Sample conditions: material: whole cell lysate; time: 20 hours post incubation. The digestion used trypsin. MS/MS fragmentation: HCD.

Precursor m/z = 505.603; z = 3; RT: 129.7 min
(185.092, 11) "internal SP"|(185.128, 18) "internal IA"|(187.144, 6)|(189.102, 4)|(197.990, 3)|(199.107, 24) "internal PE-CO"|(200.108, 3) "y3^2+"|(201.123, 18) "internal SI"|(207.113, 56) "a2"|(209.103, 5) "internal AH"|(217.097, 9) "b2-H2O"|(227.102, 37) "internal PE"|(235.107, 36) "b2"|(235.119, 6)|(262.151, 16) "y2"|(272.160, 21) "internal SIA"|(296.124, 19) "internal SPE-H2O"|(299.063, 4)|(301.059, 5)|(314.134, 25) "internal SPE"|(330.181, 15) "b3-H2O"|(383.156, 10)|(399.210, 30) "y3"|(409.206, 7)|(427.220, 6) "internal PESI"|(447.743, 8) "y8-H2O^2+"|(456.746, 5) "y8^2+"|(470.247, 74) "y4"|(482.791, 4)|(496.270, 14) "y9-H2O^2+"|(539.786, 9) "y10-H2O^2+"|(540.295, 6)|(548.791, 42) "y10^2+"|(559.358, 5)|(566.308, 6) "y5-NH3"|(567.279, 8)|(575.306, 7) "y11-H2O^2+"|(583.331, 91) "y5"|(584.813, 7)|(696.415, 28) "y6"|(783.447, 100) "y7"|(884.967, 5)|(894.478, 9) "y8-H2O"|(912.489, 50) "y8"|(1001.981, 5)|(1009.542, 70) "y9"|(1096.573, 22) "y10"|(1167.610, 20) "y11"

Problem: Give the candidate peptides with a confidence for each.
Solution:
- FSIASPESILAHSR, 99%

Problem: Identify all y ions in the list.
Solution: y2, y3, y4, y5, y6, y7, y8, y9, y10 and y11.

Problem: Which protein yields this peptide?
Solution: DNA-directed RNA polymerase subunit beta' (rpoC, Q8KG14), residues 19 to 32.